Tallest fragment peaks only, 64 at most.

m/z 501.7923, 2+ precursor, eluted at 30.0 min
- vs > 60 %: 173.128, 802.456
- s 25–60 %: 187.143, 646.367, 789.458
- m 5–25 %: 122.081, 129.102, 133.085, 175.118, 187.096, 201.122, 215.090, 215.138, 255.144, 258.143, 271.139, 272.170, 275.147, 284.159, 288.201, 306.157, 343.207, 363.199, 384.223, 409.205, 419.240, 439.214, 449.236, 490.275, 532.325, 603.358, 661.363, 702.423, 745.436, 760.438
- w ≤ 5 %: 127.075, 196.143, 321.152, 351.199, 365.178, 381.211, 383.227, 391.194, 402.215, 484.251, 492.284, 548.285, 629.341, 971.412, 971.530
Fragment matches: 175.118 = y1; 306.157 = y2; 419.240 = y3; 532.325 = y4; 646.367 = y5; 745.436 = y6; 802.456 = y7; 201.122 = b2; 258.143 = b3; 402.215 = y3-NH3; 629.341 = y5-NH3; 173.128 = a2; 271.139 = int(GVN); 384.223 = int(LGVN)
Interpretation: SLGVNLLMR (99%)
Calculated monoisotopic mass: 1001.5692 Da | Error: +0.9 ppm | Intensity explained: 50% | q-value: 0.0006 | From protein: glutamine--tRNA ligase (SS50377_18464, V6LCI5) | Precursor neutral mass: 1001.570 Da | Residues whose order the peaks leave open: S1-L2
Further peaks fit a co-eluting peptide: TLSVLFAPR, 2+, precursor 502.30. Ions: 215.138 = b2; 272.170 = y2; 343.207 = y3; 490.275 = y4; 603.358 = y5; 702.423 = y6; 789.458 = y7

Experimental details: This sample is of Spironucleus salmonicida origin. The digesting enzyme was trypsin. The mass spectrometer used for acquisition was Orbitrap Fusion Lumos.